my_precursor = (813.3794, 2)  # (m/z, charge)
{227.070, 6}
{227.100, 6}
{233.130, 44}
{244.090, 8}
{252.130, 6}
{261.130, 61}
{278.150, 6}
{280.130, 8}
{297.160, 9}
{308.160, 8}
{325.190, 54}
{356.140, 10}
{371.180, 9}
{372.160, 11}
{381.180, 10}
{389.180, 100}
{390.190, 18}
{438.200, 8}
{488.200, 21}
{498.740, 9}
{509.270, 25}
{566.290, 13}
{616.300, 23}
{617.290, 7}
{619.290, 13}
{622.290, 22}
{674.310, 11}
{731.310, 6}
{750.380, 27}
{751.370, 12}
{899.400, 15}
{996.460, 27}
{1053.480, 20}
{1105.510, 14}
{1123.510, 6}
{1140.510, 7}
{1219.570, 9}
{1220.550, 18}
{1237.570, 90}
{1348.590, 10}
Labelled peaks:
488.200 → y4
616.300 → y5 +K
731.310 → y6 +D
899.400 → y8 +PA
996.460 → y9 +P
498.740 → y9++
1053.480 → y10 +G
1140.510 → y11 +S
1237.570 → y12 +P
619.290 → y12++
261.130 → b2 +M[Oxidation]L
389.180 → b3 +Q
244.090 → y2-H2O
1123.510 → y11-NH3
1219.570 → y12-H2O
1220.550 → y12-NH3
1348.590 → y13-NH3
371.180 → b3-H2O
372.160 → b3-NH3
509.270 → b5-CH4SO
566.290 → b6-CH4SO
674.310 → b13-NH3++
233.130 → a2
227.100 → int. PE
Best match: M[Oxidation]LQPSGPPADKPEEN
Certainty: near certain
Next best: none
Mods: oxidation on M1; Formula: C68H108N18O26S; Intensity explained: 71%; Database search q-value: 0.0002; Source protein: Splicing factor 3B subunit 5 (Sf3b5, A6JP52); Protein positions: 72-86; Species: Rattus norvegicus; Stretches of unproven order: M1-L2, P8-A9, P12-N15

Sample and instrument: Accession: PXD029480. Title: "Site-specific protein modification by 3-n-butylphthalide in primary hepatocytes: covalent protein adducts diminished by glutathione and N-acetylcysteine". Source organism: Rattus norvegicus. Proteolytic enzyme: trypsin. MS used: Q Exactive HF-X.